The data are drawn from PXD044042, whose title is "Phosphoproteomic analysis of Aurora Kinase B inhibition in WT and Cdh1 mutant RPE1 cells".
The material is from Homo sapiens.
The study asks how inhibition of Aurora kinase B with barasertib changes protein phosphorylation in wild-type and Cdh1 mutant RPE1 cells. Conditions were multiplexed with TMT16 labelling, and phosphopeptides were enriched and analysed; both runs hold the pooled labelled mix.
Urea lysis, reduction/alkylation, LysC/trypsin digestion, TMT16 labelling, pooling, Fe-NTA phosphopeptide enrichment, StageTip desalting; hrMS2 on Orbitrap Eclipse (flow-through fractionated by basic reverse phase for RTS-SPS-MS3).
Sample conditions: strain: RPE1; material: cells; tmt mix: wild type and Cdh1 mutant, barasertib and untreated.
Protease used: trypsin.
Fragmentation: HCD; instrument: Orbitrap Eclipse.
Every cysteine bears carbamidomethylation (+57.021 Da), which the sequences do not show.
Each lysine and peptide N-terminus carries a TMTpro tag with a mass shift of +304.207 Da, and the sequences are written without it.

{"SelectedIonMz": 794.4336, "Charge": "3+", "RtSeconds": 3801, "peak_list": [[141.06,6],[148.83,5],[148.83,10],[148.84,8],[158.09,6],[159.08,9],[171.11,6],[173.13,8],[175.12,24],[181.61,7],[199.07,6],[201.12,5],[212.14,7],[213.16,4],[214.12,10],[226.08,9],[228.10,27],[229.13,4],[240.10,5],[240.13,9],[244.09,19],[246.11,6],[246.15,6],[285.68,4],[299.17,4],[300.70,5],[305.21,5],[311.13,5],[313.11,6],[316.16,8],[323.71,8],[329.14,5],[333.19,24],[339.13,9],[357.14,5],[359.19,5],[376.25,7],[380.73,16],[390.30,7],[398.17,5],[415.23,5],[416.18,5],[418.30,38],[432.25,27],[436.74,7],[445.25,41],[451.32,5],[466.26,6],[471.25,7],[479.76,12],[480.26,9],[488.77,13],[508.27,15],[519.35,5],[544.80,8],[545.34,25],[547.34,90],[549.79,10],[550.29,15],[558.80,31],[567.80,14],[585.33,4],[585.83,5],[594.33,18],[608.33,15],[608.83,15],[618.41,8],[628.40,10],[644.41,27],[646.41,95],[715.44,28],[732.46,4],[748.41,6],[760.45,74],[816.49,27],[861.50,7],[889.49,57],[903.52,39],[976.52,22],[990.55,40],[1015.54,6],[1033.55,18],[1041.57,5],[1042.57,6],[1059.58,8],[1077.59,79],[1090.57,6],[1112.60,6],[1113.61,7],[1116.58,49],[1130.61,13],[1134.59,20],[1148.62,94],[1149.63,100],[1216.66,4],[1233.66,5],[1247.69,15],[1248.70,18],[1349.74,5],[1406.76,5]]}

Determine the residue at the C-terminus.
R, that is, arginine.

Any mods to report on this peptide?
No, none.

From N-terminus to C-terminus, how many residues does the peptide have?
21 residues in total.

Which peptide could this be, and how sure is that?
IEVNESGTVASSSTAVIVSAR (0.99)

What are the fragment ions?
y_1+ (175.12), y_2+ (246.15), y_3+ (333.19), y_4+ (432.25), y_5+ (545.34), y_6+ (644.41), y_7+ (715.44), y_8+ (816.49), y_9+ (903.52), y_10+ (990.55), y_11+ (1077.59), y_12+ (1148.62), y_13+ (1247.69), b_1+ (418.30), b_2+ (547.34), b_3+ (646.41), b_4+ (760.45), b_5+ (889.49), b_6+ (976.52), b_7+ (1033.55), b_8+ (1134.59), b_9+ (1233.66), y_1-NH3+ (158.09), y_2-NH3+ (229.13), y_3-NH3+ (316.16), y_4-NH3+ (415.23), y_11-H2O+ (1059.58), y_12-H2O+ (1130.61), b_3-H2O+ (628.40), b_7-H2O+ (1015.54), b_8-H2O+ (1116.58), a_1+ (390.30), a_2+ (519.35), a_3+ (618.41), a_4+ (732.46), a_5+ (861.50), internal GT-H2O (141.06), internal GT (159.08), internal VA (171.11), internal TV-CO (173.13), internal TV (201.12), internal VI (213.16), internal VN (214.12), internal NE-H2O (226.08), internal SGT-H2O (228.10), internal NE (244.09), internal SGT (246.11), internal TVAS (359.19), cleaved tag (305.21), y_12+ iso1 (1149.63), y_13+ iso1 (1248.70)